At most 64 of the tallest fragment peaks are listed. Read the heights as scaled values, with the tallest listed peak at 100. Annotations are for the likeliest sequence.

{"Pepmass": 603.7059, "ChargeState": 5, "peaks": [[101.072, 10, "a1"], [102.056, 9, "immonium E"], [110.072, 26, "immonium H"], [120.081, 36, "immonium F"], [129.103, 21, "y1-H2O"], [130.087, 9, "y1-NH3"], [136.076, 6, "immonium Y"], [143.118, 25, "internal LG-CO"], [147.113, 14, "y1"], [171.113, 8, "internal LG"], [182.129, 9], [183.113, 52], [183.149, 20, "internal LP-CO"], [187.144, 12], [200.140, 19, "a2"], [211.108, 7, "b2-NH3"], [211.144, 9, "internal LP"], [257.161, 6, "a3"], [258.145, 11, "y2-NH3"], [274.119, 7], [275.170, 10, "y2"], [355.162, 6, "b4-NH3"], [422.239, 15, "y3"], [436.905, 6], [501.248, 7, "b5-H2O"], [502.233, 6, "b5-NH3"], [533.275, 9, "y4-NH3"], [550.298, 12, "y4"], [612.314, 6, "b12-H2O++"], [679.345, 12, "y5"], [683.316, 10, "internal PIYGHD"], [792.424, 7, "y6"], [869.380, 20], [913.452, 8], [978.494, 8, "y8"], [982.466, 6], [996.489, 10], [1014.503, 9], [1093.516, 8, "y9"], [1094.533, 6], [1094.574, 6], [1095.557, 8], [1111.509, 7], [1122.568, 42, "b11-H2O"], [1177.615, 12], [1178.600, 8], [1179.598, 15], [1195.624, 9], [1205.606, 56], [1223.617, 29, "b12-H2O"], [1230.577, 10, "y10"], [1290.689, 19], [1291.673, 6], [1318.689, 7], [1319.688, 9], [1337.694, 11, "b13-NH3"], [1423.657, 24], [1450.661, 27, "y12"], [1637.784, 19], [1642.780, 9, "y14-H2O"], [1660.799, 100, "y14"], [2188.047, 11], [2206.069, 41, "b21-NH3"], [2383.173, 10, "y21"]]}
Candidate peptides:
#1 QVGSFLGKGEHTLPIYGHDADIEQFQK (90%)
Mods: none | Elemental formula: C136H204N36O42 | Calculated monoisotopic mass: 3013.4934 Da | Mass error: -0.1 ppm | Matched intensity: 64% | Cleavages seen: 12 of 26 | Protein match: Probable metallo-hydrolase YhfI (yhfI, O07607) | Protein positions: 76-102 | Order not shown by the fragments: Q1-L6, G7-L13, P14-I15, Y16-G17, A20-D21

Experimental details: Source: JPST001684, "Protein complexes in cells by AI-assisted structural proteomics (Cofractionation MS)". Sample organism: Bacillus subtilis subsp. subtilis str. 168. Sample details: strain: 168. The protease used was trypsin. MS/MS acquired on Q Exactive.